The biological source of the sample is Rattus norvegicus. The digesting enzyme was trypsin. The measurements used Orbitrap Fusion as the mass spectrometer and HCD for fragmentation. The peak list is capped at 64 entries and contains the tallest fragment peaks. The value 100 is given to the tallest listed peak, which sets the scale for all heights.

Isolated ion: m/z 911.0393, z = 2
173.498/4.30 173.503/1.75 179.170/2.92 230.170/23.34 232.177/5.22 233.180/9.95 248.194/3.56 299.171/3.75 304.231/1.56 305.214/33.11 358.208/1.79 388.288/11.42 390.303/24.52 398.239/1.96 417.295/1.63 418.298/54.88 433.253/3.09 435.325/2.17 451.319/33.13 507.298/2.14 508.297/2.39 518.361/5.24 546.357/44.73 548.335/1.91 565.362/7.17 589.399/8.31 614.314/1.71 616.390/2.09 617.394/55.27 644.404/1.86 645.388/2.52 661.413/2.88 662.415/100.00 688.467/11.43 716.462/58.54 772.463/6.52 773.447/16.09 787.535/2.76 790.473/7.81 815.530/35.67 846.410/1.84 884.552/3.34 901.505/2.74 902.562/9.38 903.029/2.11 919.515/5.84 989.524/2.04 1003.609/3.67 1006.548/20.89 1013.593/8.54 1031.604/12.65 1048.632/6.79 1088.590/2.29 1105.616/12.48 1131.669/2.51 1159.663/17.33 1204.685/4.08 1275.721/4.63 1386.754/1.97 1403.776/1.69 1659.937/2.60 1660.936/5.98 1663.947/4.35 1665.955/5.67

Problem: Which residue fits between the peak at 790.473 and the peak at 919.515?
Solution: The spacing of 129.042 matches glutamate (E), whose residue mass is 129.043.

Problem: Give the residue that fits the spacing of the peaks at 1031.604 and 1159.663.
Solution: It works out to 128.059, which fits glutamine (Q) (residue mass 128.059).

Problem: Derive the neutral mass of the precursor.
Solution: 1820.064 Da, from (m/z − 1.00728) × 2.

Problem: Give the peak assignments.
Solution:
ion	m/z
int(QAV)	299.17
whole tag	305.21
a1	390.30
int(QAVV)	398.24
b1	418.30
y1	451.32
a2	518.36
b2	546.36
y2-NH3	548.34
y2	565.36
a3	589.40
b3	617.39
y3-H2O	644.40
y3-NH3	645.39
y3	662.42
a4	688.47
b4	716.46
y4-H2O	772.46
y4-NH3	773.45
a5	787.54
y4	790.47
b5	815.53
b6-H2O	884.55
y5-H2O	901.51
b6	902.56
y5	919.52
y6-NH3	989.52
a7	1003.61
y6	1006.55
b7-H2O	1013.59
b7	1031.60
y7-NH3	1088.59
y7	1105.62
a8	1131.67
b8	1159.66
y8	1204.69
y9	1275.72
y10-NH3	1386.75
y10	1403.78

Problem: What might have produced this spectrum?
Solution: [TMTpro]-LQAVVSEQPNK[TMTpro]
Assignment confidence: almost certain, 99%

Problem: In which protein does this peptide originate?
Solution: Kinectin 1 (Ktn1, A0A8I6A4W2), residues 719 to 729.

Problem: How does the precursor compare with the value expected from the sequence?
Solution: Calculated m/z: 911.0399; error: -0.7 ppm.

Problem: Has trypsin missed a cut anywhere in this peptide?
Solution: No, none.